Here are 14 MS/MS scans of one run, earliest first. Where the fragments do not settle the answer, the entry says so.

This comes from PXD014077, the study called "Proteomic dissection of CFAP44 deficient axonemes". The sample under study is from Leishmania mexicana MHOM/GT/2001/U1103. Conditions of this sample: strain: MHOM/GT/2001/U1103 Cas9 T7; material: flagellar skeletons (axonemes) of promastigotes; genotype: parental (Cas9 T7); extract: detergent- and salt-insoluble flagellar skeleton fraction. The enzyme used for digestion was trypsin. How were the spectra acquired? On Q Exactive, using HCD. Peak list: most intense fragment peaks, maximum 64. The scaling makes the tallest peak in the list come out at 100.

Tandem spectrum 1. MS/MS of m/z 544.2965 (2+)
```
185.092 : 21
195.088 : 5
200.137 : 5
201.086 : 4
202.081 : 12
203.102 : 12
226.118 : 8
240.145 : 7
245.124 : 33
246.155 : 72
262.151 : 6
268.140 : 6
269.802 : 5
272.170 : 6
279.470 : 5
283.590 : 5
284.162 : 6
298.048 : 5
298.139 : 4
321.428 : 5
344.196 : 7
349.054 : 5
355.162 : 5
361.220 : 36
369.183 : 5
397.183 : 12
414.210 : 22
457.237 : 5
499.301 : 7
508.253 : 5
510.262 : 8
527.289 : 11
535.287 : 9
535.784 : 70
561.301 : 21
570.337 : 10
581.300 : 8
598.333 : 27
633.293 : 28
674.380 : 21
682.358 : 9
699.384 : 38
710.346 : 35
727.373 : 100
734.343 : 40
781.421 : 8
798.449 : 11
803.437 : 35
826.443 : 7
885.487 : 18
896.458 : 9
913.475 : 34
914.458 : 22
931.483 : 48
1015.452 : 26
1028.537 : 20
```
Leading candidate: RQELAEVSR
Confidence in the match: firm
PTMs: none
Intensity explained: 62%
Organism: Leishmania mexicana
Peaks accounted for:
internal-AE 201.086
y2-NH3 245.124
y2 262.151
b2-NH3 268.140
y3-NH3 344.196
y3 361.220
b3-NH3 397.183
b3 414.210
b8^2+ 457.237
a4 499.301
b4-NH3 510.262
b4 527.289
precursor-H2O^2+ 535.287
precursor-NH3^2+ 535.784
y5 561.301
a5 570.337
b5-NH3 581.300
b5 598.333
y6 674.380
b6-NH3 710.346
b6 727.373
a7 798.449
y7 803.437
b7 826.443
b8-NH3 896.458
b8 913.475
y8-NH3 914.458
y8 931.483

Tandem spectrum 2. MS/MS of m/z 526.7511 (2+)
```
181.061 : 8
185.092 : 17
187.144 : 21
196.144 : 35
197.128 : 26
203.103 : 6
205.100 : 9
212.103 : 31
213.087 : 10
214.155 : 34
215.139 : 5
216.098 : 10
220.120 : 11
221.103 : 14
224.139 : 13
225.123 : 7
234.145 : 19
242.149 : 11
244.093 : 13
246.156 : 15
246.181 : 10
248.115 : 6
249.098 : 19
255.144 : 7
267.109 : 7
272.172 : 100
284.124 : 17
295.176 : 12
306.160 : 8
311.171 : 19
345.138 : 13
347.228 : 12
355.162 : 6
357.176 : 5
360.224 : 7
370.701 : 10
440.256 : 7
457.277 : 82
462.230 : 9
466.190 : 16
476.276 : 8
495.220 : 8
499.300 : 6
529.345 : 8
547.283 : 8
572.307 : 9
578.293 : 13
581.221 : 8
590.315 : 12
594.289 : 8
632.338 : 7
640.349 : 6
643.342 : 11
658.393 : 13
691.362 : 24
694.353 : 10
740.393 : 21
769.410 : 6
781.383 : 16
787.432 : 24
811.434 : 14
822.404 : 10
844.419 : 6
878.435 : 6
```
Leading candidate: ETMTNELSK
Confidence in the match: good
PTMs: none
Intensity explained: 12%
Organism: Leishmania mexicana
Peaks accounted for:
a2 203.103
b2-H2O 213.087
y2 234.145
y3 347.228
y8^2+ 462.230
y4 476.276
y5-H2O 572.307
y5 590.315
y6 691.362
y7 822.404
Another precursor seems to contribute: QIAPADPNVK/2 at m/z 526.79, with b2 242.149, y2 246.181, y3 360.224, y4 457.277, y6 643.342, y7 740.393, y8 811.434

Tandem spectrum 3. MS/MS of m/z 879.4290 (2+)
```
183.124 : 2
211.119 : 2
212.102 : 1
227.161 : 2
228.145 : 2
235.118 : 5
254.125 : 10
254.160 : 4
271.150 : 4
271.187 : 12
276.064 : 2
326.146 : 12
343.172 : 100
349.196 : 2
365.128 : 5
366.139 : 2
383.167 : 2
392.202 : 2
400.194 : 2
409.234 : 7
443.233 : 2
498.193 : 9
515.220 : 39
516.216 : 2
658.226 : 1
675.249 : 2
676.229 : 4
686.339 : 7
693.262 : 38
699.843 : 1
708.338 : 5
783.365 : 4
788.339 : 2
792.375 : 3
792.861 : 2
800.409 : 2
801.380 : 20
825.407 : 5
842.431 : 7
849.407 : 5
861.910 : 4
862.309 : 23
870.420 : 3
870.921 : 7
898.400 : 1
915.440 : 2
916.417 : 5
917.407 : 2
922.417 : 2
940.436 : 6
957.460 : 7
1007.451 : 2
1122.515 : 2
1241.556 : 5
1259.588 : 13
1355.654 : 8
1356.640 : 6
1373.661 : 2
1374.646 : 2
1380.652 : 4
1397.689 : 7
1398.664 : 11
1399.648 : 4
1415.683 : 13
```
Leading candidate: RADPVFDDNYRPHR
Confidence in the match: good
PTMs: none
Intensity explained: 51%
Organism: Leishmania mexicana
Peaks accounted for:
b2-NH3 211.119
b2 228.145
internal-PH 235.118
internal-RP 254.160
b3-NH3 326.146
b3 343.172
y3-NH3 392.202
y3 409.234
y11-NH3^2+ 699.843
y11^2+ 708.338
b7-H2O 783.365
b13^2+ 792.375
y13-NH3^2+ 792.861
b7 801.380
y6-NH3 825.407
y6 842.431
precursor-H2O^2+ 870.420
precursor-NH3^2+ 870.921
b8-H2O 898.400
b8 916.417
y7-NH3 940.436
y7 957.460
y11-H2O 1397.689
y11-NH3 1398.664
y11 1415.683

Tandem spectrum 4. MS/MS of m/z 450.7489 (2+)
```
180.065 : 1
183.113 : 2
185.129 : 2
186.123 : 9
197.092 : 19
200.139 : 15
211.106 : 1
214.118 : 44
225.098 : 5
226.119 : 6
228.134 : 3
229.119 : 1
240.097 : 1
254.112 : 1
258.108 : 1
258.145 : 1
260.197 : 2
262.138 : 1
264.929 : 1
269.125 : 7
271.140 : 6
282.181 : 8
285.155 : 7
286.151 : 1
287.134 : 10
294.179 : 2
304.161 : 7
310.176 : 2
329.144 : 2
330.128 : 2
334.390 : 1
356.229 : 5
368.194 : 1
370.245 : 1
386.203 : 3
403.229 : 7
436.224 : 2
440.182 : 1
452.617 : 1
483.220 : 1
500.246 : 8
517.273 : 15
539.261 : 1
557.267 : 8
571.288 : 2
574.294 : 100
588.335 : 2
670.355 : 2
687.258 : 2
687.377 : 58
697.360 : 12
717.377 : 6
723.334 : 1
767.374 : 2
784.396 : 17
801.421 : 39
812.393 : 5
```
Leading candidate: VNIGNVER
Confidence in the match: firm
PTMs: none
Intensity explained: 80%
Organism: Leishmania mexicana
Peaks accounted for:
a2 186.123
b2-NH3 197.092
internal-NI-CO 200.139
internal-VE-H2O 211.106
b2 214.118
internal-NI 228.134
internal-VE 229.119
internal-GNV 271.140
internal-NIG 285.155
y2-H2O 286.151
y2-NH3 287.134
y2 304.161
b3-NH3 310.176
y3-NH3 386.203
y3 403.229
y4-NH3 500.246
y4 517.273
y5-NH3 557.267
y5 574.294
y6-NH3 670.355
y6 687.377
y7-NH3 784.396
y7 801.421

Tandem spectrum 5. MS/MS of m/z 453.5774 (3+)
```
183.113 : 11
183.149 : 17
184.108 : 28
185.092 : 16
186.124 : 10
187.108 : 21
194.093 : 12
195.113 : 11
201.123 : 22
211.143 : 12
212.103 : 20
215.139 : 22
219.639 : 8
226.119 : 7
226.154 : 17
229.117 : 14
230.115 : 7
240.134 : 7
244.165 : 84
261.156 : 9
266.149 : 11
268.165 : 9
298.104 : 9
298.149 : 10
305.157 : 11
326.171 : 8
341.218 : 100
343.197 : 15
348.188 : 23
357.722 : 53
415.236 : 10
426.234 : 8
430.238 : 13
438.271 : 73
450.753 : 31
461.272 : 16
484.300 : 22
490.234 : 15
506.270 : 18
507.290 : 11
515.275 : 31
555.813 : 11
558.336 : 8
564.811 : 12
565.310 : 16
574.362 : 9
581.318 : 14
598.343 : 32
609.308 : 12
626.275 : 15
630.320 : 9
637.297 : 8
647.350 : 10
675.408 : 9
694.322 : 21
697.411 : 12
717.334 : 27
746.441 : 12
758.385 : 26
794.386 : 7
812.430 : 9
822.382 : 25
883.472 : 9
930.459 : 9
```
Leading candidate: RVVC[+57.0215]SDVIGTPR
Confidence in the match: fair
Peaks accounted for:
y4 430.238
b4 515.275
b6 717.334

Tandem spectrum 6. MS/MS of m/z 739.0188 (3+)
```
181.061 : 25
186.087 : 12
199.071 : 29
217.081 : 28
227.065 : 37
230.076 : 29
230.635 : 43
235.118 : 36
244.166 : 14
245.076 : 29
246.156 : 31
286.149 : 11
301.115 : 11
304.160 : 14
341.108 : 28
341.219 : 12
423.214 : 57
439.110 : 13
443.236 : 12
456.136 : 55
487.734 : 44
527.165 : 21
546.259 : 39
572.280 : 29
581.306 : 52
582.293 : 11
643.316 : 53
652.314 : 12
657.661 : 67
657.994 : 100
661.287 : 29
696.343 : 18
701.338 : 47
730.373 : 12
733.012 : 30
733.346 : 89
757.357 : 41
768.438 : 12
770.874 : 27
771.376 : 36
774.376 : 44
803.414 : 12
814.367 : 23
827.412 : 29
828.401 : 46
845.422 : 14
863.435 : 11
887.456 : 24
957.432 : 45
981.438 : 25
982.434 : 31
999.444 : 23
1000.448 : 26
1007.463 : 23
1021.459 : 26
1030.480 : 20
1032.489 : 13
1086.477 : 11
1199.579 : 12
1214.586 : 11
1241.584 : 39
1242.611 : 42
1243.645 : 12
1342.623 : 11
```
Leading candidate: EDNDALRGQLEEANAERER
Confidence in the match: good
PTMs: none
Intensity explained: 67%
Peaks accounted for:
internal-GQ 186.087
a2 217.081
b2-H2O 227.065
internal-DN 230.076
y3^2+ 230.635
b2 245.076
y2-H2O 286.149
internal-NDA 301.115
y2 304.160
b3-H2O 341.108
y7^2+ 423.214
y3-NH3 443.236
b4-H2O 456.136
y8^2+ 487.734
y4-NH3 572.280
y5-NH3 643.316
y17^3+ 657.661
y17^3+ isotope 657.994
y12^2+ 701.338
precursor-H2O^3+ 733.012
precursor-NH3^3+ 733.346
y6-NH3 757.357
y13-NH3^2+ 770.874
y13-NH3^2+ isotope 771.376
y6 774.376
b7 814.367
y7-H2O 827.412
y7-NH3 828.401
y7 845.422
y8-NH3 957.432
b9-H2O 981.438
b9 999.444
b9 isotope 1000.448
y9-NH3 1086.477
b11 1241.584

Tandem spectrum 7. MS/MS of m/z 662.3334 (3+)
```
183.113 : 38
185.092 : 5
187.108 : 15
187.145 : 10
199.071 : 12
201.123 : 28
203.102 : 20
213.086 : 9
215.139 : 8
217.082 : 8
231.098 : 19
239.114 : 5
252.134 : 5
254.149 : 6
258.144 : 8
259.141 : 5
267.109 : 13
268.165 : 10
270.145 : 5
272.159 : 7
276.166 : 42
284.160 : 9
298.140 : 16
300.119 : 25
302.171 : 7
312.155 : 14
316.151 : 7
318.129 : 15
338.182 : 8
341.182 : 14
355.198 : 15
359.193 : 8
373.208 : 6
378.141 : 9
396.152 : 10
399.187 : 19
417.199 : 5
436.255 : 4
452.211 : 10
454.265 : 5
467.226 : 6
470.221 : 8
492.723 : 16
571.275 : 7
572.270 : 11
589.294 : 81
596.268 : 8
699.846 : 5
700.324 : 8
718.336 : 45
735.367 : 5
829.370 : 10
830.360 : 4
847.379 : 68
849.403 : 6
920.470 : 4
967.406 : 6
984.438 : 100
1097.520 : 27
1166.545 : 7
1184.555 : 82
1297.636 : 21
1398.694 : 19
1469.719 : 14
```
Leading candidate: VTESVATISIHEEPSETR
Confidence in the match: firm
PTMs: none
Intensity explained: 89%
Organism: Leishmania mexicana
Peaks accounted for:
b2-H2O 183.113
internal-PS 185.092
internal-SV 187.108
internal-TI-CO 187.145
internal-ES-H2O 199.071
b2 201.123
internal-TE-CO 203.102
internal-TE-H2O 213.086
internal-TI 215.139
internal-ES 217.082
internal-TE 231.098
internal-HE-CO 239.114
internal-VAT-H2O 254.149
internal-SVA 258.144
y2-NH3 259.141
internal-HE 267.109
internal-VAT 272.159
y2 276.166
internal-ESV-H2O 298.140
internal-TES-H2O 300.119
a3 302.171
b3-H2O 312.155
internal-ESV 316.151
internal-TES 318.129
internal-SIH 338.182
internal-SVAT 359.193
internal-ATIS 373.208
internal-HEE-H2O 378.141
internal-HEE 396.152
b4-H2O 399.187
b4 417.199
internal-SIHE 467.226
y8^2+ 492.723
y5-NH3 572.270
y5 589.294
y12^2+ 699.846
y6-H2O 700.324
y6 718.336
y13^2+ 735.367
y7-H2O 829.370
y7-NH3 830.360
y7 847.379
y8-NH3 967.406
y8 984.438
y9 1097.520
y10-H2O 1166.545
y10 1184.555
y11 1297.636
y12 1398.694
y13 1469.719

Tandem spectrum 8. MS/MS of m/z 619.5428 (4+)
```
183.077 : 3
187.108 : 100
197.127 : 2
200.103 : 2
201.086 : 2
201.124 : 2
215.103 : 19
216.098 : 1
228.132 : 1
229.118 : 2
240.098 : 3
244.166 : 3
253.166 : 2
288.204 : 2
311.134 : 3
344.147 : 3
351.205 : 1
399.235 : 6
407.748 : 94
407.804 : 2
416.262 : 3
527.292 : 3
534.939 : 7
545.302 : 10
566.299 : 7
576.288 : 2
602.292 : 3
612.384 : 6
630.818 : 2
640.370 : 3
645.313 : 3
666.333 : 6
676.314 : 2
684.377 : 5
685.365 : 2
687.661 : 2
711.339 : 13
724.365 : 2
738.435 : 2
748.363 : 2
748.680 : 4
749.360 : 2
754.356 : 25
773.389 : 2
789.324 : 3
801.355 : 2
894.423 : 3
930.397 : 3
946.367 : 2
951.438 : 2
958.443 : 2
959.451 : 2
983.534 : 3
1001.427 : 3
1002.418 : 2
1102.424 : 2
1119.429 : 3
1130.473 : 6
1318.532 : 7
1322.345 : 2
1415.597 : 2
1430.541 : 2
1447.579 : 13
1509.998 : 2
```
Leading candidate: DVEAQQSDRDAEMADLREQLR
Confidence in the match: firm
PTMs: none
Intensity explained: 76%
Organism: Leishmania mexicana
Peaks accounted for:
internal-EA-H2O 183.077
a2 187.108
internal-AQ 200.103
internal-EA 201.086
internal-VE-CO 201.124
b2 215.103
internal-QS 216.098
internal-VE 229.118
y2 288.204
b3 344.147
y5^2+ 351.205
y3-NH3 399.235
y6^2+ 407.748
y3 416.262
y4-H2O 527.292
y13^3+ 534.939
y4 545.302
y9^2+ 566.299
y15^3+ 602.292
y10^2+ 630.818
y11^2+ 666.333
y5-NH3 684.377
y17^3+ 687.661
y18^3+ 711.339
y19^3+ 754.356
y15-NH3^2+ 894.423
y16-NH3^2+ 958.443
y8-NH3 983.534

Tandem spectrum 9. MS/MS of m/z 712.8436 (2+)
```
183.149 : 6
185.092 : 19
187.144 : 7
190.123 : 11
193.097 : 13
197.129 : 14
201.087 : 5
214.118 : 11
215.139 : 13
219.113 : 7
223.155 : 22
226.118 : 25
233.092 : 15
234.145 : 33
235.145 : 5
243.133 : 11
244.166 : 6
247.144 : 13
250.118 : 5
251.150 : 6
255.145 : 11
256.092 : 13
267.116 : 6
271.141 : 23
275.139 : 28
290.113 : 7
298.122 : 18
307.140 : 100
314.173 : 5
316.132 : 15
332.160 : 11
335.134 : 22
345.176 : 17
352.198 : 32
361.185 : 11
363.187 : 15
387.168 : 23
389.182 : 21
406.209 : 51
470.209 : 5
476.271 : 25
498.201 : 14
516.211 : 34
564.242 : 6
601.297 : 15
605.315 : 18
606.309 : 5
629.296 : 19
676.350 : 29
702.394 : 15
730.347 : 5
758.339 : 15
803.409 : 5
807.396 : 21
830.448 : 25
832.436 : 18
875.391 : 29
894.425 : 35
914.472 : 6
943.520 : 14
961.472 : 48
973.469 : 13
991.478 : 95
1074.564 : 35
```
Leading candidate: VGGGYPSMAELESK
Confidence in the match: firm
PTMs: none
Intensity explained: 39%
Organism: Leishmania mexicana
Peaks accounted for:
b3 214.118
y2 234.145
b4 271.141
internal-PSM-H2O 298.122
internal-AEL 314.173
internal-PSM 316.132
internal-GGGY 335.134
y3-H2O 345.176
y3 363.187
internal-PSMA 387.168
y4 476.271
internal-PSMAE 516.211
y5 605.315
internal-PSMAEL 629.296
y6 676.350
y7 807.396
y8 894.425
y9-H2O 973.469
y9 991.478

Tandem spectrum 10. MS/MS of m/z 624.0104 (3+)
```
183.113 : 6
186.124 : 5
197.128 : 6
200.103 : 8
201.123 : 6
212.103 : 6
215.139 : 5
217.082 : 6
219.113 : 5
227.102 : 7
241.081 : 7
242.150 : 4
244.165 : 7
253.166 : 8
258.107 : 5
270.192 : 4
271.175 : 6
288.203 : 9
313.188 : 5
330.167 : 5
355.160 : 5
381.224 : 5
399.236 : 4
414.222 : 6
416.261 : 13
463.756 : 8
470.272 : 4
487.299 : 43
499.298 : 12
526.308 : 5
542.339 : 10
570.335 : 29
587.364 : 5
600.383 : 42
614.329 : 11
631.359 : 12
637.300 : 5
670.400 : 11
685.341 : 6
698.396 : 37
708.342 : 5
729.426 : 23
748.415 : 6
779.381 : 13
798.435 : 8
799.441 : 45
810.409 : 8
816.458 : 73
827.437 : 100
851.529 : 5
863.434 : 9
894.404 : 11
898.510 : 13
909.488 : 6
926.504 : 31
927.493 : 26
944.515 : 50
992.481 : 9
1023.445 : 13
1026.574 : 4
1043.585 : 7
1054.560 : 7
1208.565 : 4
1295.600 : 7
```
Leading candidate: LRQTAQEVQSELAQLR
Confidence in the match: firm
PTMs: none
Intensity explained: 77%
Organism: Leishmania mexicana
Peaks accounted for:
internal-AQ 200.103
internal-SE 217.082
internal-QL 242.150
b2-NH3 253.166
internal-QE 258.107
b2 270.192
y2-NH3 271.175
y2 288.203
internal-LAQ 313.188
internal-SEL 330.167
b3-NH3 381.224
y3-NH3 399.236
b7^2+ 414.222
y3 416.261
b8^2+ 463.756
y4-NH3 470.272
y4 487.299
b4 499.298
a5 542.339
b5 570.335
y5 600.383
a6 670.400
b6 698.396
y6 729.426
a7 799.441
b7-NH3 810.409
y7 816.458
b7 827.437
a8 898.510
b8 926.504
y8-NH3 927.493
y8 944.515
a9 1026.574
y9 1043.585
b9 1054.560

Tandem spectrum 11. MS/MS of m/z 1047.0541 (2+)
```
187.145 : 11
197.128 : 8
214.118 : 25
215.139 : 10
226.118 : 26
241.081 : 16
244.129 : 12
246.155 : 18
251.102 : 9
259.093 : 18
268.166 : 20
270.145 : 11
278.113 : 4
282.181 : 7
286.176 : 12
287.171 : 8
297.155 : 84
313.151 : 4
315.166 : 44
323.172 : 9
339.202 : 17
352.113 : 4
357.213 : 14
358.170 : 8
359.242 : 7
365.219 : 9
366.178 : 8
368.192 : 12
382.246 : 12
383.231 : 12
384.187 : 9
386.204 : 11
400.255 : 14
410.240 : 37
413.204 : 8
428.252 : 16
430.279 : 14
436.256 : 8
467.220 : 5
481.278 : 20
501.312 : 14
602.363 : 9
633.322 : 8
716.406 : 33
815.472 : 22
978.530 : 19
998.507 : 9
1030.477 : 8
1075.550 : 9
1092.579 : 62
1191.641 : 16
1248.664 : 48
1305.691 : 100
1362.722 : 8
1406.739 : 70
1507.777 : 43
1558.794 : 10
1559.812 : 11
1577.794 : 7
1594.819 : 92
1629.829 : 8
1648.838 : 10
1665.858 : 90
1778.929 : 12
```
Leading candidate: AAATIASTTGGVNYVNTAAIAR
Confidence in the match: firm
PTMs: none
Intensity explained: 82%
Organism: Leishmania mexicana
Peaks accounted for:
internal-TI-CO 187.145
internal-TI-H2O 197.128
b3 214.118
internal-TI 215.139
internal-AAT-H2O 226.118
internal-AAT 244.129
y2 246.155
internal-ATI-H2O 268.166
internal-NY 278.113
internal-ATI 286.176
a4 287.171
b4-H2O 297.155
b4 315.166
internal-AATI 357.213
internal-NTAA 358.170
y3 359.242
internal-VNTA 386.204
a5 400.255
b5-H2O 410.240
b5 428.252
y4 430.279
b6-H2O 481.278
y5 501.312
y6 602.363
y7 716.406
y8 815.472
y9 978.530
y10-NH3 1075.550
y10 1092.579
y11 1191.641
y12 1248.664
y13 1305.691
y14 1406.739
y15 1507.777
y16-NH3 1577.794
y16 1594.819
y17-NH3 1648.838
y17 1665.858
y18 1778.929

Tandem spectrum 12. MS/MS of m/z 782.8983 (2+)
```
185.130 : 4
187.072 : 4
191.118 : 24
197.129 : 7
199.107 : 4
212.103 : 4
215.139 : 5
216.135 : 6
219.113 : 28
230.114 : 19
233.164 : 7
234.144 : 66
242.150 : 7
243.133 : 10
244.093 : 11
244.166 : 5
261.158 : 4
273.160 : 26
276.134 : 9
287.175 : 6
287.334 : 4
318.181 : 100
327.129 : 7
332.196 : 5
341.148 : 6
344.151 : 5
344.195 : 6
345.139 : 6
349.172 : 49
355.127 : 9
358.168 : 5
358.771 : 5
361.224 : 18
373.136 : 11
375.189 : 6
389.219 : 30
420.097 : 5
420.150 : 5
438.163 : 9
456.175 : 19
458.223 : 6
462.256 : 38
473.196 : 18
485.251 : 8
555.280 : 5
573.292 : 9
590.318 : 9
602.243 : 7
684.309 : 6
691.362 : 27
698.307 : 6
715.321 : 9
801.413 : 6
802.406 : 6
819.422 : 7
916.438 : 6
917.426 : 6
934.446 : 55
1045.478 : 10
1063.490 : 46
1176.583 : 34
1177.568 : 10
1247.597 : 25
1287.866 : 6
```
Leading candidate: GIFALEDQTQIDSK
Confidence in the match: firm
PTMs: none
Intensity explained: 76%
Organism: Leishmania mexicana
Peaks accounted for:
internal-AL 185.130
internal-FA-CO 191.118
internal-QT-H2O 212.103
internal-LE-CO 215.139
y2-H2O 216.135
internal-FA 219.113
internal-QT 230.114
internal-IF-CO 233.164
y2 234.144
internal-QI 242.150
internal-LE 243.133
internal-DQ 244.093
internal-IF 261.158
b3 318.181
internal-DQT-H2O 327.129
internal-IFA 332.196
internal-DQT 345.139
y3 349.172
internal-EDQ-H2O 355.127
a4 361.224
internal-EDQ 373.136
b4 389.219
internal-TQID 458.223
y4 462.256
internal-DQTQ 473.196
y5-NH3 573.292
y5 590.318
y6 691.362
y7-H2O 801.413
y7 819.422
y8-H2O 916.438
y8-NH3 917.426
y8 934.446
y9-H2O 1045.478
y9 1063.490
y10 1176.583

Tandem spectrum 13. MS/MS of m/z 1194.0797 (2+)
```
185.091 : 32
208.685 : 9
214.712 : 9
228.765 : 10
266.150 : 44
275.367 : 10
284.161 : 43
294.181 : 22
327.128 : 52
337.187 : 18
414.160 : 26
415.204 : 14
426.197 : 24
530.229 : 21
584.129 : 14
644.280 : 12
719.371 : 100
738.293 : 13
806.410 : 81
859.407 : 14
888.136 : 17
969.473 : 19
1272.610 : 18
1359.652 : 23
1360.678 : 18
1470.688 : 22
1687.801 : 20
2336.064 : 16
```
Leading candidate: VAPSVMDSLQSTTTYSPNDVFK
Confidence in the match: good
PTMs: none
Intensity explained: 80%
Organism: Leishmania mexicana
Peaks accounted for:
internal-PS 185.091
internal-PSV-H2O 266.150
internal-PSV 284.161
y2 294.181
internal-PND 327.128
b4-H2O 337.187
internal-SPND 414.160
internal-PSVM 415.204
internal-PNDV 426.197
internal-PSVMD 530.229
y6 719.371
y7 806.410
y8 969.473
y11 1272.610
y12 1359.652
y13-NH3 1470.688
y15 1687.801

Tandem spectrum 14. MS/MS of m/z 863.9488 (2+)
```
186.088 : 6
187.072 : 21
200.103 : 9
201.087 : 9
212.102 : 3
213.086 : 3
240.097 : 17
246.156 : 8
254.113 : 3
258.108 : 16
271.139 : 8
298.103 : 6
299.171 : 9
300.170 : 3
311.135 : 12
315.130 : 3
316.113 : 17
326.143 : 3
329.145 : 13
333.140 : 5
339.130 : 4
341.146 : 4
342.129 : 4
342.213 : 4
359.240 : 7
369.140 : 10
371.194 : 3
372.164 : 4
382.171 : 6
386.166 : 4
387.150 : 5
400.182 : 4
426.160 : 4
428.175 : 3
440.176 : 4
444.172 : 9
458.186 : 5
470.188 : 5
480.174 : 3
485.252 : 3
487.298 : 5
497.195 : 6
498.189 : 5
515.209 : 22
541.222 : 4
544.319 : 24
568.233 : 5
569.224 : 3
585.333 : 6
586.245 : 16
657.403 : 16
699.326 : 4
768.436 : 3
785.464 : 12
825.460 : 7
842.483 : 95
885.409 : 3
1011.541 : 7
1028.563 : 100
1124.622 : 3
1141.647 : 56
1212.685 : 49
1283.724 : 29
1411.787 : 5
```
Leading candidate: DAEQAALWGQLGQLAR
Confidence in the match: firm
PTMs: none
Intensity explained: 87%
Organism: Leishmania mexicana
Peaks accounted for:
internal-GQ 186.088
b2 187.072
internal-QA 200.103
internal-AE 201.087
internal-EQ-H2O 240.097
y2 246.156
internal-EQ 258.108
internal-QAA 271.139
b3-H2O 298.103
internal-GQL 299.171
internal-LW 300.170
internal-AEQ-H2O 311.135
b3 316.113
internal-AEQ 329.145
y3-NH3 342.213
y3 359.240
internal-WGQ 372.164
internal-AEQA 400.182
b4-H2O 426.160
b4 444.172
internal-LWGQ 485.252
y4 487.298
b5-H2O 497.195
b5 515.209
y5 544.319
b6-H2O 568.233
b6-NH3 569.224
b6 586.245
y6 657.403
b7 699.326
y7-NH3 768.436
y7 785.464
y8-NH3 825.460
y8 842.483
b8 885.409
y9-NH3 1011.541
y9 1028.563
y10-NH3 1124.622
y10 1141.647
y11 1212.685
y12 1283.724
y13 1411.787